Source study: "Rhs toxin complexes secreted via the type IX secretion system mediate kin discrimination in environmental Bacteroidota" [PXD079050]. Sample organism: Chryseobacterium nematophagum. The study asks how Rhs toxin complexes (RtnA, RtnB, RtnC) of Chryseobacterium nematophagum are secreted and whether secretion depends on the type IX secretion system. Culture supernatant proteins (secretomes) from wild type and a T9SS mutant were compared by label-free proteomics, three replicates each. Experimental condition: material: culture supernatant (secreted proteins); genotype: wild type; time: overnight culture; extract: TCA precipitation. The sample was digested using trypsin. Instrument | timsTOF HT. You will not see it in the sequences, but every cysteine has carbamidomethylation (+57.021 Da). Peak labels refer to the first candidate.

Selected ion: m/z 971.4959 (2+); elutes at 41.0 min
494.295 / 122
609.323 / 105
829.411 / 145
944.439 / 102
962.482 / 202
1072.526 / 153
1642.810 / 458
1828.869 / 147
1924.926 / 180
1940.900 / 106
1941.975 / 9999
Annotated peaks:
494.295	y4
609.323	y5
829.411	y7
944.439	y8
962.482	precursor-H2O^2+
1072.526	y9
1642.810	y14
1828.869	y15
1941.975	precursor
Best match: LWTNNQIKDGYDFVTK (confidence 0.90)
Mods: none
Calculated monoisotopic mass: 1940.9632 Da
Intensity explained: 98%
Bonds covered: 7 of 15
Observed mass: 1940.977 Da